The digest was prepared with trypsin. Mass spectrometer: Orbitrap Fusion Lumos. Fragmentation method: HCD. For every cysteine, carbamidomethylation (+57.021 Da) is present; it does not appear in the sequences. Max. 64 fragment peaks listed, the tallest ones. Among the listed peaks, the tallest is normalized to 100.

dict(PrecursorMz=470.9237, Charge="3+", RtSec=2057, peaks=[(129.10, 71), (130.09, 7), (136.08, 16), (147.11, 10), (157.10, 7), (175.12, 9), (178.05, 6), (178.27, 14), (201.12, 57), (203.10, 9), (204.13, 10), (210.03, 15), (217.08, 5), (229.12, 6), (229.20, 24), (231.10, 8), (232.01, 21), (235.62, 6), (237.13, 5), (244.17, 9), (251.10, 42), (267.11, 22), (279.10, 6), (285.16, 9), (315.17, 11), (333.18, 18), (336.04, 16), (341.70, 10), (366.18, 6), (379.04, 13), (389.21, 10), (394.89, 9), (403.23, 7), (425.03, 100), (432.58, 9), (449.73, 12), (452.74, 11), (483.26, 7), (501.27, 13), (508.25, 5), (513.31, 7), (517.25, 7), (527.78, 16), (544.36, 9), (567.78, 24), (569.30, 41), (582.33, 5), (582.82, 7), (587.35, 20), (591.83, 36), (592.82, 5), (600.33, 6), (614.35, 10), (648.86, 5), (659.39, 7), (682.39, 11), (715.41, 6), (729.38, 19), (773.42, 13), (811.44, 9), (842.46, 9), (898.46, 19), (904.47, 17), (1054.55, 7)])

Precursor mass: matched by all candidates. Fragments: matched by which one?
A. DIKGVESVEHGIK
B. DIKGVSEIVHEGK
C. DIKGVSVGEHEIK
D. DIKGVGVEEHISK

B = DIKGVSEIVHEGK. Matched b and y fragment ions: 11 for A, 19 for B, 10 for C and 8 for D.

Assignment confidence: 99%
What each peak is: 147.11 [y1], 204.13 [y2], 333.18 [y3], 235.62 [y4++], 569.30 [y5], 285.16 [y5++], 682.39 [y6], 341.70 [y6++], 811.44 [y7], 898.46 [y8], 449.73 [y8++], 1054.55 [y10], 527.78 [y10++], 591.83 [y11++], 394.89 [y11+++], 432.58 [y12+++], 229.12 [b2], 513.31 [b5], 600.33 [b6], 729.38 [b7], 842.46 [b8], 129.10 [y1-H2O], 130.09 [y1-NH3], 315.17 [y3-H2O], 582.82 [y11-H2O++], 582.33 [b6-H2O], 201.12 [a2], 366.18 [internal VHE]